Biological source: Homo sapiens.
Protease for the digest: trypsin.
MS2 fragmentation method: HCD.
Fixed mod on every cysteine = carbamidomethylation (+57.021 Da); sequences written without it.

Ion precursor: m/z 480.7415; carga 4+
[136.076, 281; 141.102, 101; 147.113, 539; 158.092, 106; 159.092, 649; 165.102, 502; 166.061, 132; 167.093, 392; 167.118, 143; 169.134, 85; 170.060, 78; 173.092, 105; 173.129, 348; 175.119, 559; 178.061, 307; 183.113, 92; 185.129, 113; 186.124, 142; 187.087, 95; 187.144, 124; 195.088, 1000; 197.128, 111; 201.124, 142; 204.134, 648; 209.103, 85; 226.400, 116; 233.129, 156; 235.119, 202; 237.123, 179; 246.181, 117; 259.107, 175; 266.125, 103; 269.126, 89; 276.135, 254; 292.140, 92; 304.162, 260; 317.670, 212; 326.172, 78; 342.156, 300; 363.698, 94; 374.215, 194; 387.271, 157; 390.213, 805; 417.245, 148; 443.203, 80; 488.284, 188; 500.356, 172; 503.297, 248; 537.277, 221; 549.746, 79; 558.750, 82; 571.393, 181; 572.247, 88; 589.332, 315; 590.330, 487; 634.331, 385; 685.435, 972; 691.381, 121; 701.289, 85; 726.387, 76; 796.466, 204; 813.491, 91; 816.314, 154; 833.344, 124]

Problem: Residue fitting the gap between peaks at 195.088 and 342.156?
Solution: The gap comes to 147.068. The residue that fits is phenylalanine (F), residue mass 147.068.

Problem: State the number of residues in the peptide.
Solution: Residue count: 17.

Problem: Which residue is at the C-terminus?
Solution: Lysine (K)

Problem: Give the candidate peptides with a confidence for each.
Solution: GHFTEEDKATITSLWGK [very high]

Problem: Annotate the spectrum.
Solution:
147.113 y1
159.092 imm(W)
167.093 a2
186.124 y2-H2O
195.088 b2
204.134 y2
342.156 b3
390.213 y3
443.203 b4
503.297 y4
549.746 b10-H2O++
558.750 b10++
572.247 b5
590.330 y5
691.381 y6
701.289 b6
816.314 b7

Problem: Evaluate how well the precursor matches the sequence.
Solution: m/z (calc) = 480.7429; error = -2.9 ppm.

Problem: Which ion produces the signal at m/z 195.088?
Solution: Peak at m/z 195.088, assigned b2: the first 2 residues (GH), charge 1+.